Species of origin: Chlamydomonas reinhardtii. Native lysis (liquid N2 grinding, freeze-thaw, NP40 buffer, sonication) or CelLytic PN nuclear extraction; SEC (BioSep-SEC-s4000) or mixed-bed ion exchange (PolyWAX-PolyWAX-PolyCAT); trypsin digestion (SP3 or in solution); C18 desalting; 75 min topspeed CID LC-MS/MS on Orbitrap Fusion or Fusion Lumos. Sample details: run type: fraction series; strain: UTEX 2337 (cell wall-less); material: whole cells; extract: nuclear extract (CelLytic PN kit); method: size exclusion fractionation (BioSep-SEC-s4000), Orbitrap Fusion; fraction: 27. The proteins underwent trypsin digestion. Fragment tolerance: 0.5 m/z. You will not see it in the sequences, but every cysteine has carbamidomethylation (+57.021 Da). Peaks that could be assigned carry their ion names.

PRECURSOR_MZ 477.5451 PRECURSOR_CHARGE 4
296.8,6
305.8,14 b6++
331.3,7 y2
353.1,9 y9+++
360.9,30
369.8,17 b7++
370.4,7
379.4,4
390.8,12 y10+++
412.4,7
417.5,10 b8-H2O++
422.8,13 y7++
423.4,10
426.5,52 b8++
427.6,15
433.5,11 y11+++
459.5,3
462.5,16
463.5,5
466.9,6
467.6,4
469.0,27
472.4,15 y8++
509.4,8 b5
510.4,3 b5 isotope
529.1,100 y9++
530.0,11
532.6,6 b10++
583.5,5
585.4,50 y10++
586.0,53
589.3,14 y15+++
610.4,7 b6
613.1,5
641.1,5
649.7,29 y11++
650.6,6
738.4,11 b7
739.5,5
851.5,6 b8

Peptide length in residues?
Its length is 17 residues.

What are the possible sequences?
AARPLTQLLVSLLAERR
How sure: very strong
Other possibilities: -